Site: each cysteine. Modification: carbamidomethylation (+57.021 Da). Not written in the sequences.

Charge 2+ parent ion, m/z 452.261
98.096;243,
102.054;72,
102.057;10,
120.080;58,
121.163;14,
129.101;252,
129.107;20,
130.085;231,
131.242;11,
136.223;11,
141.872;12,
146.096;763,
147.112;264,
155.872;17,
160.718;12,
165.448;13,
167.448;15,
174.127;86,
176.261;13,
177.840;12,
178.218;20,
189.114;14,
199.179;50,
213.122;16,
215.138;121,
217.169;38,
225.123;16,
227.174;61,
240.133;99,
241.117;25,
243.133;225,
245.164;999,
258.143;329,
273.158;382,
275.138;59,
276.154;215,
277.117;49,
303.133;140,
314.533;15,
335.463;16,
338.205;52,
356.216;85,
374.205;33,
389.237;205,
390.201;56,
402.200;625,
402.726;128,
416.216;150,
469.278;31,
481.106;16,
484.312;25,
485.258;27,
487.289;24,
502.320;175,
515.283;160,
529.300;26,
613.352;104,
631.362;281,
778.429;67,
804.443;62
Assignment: [Delta:H(2)C(2)]-VFELLEK (0.85); or none of these (0.15)
Theoretical neutral mass: 902.5113 Da
Share of listed intensity explained: 75%
Bond coverage: 6 of 6
Labelled peaks: 98.096 (a_1), 102.054 (E immonium), 120.080 (F immonium), 129.101 (y_1-H2O), 130.085 (y_1-NH3), 147.112 (y_1), 199.179 (internal-LL-CO), 215.138 (internal-EL-CO), 225.123 (internal-EL-H2O), 227.174 (internal-LL), 243.133 (internal-EL), 245.164 (a_2), 258.143 (y_2-H2O), 273.158 (b_2), 276.154 (y_2), 277.117 (internal-FE), 338.205 (internal-ELL-H2O), 356.216 (internal-ELL), 374.205 (a_3), 389.237 (y_3), 390.201 (internal-FEL), 402.200 (b_3), 484.312 (y_4-H2O), 485.258 (internal-ELLE), 487.289 (a_4), 502.320 (y_4), 515.283 (b_4), 613.352 (y_5-H2O), 631.362 (y_5), 778.429 (y_6)

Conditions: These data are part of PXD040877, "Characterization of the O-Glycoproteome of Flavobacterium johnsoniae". This sample is of Flavobacterium johnsoniae UW101 origin. Experimental condition: strain: UW101; material: soluble fraction; extract: SDS-PAGE gel bands, trypsin digest. The proteins were cleaved with trypsin. Data were collected on Orbitrap Fusion Lumos.